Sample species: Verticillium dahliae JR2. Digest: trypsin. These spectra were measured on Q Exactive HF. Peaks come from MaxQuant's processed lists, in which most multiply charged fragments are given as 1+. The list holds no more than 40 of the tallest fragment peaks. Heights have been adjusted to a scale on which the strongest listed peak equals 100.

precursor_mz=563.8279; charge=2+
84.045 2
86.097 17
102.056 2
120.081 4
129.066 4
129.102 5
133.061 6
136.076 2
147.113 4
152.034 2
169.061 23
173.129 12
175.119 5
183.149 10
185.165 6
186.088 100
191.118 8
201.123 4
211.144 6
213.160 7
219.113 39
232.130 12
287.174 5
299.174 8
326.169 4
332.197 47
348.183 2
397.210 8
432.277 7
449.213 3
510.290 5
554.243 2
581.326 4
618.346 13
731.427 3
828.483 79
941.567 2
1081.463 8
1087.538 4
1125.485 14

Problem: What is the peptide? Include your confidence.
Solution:
1. GQIPIADLATK	99%

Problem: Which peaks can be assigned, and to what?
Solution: y1 at 147.113, y6 at 618.346, y7 at 731.427, y8 at 828.483, y9 at 941.567, b2 at 186.088, b3 at 299.174, y1-H2O at 129.102, b2-NH3 at 169.061, internal-IP-CO at 183.149, internal-IP at 211.144, internal-PIAD at 397.210, internal-PIADL at 510.290, internal-PIADLA at 581.326, imm. Q-NH3 at 84.045, imm. L/I at 86.097

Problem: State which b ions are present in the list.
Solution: b2 and b3.

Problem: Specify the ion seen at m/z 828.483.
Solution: m/z 828.483 = y8; the last 8 residues (PIADLATK), charge 1+.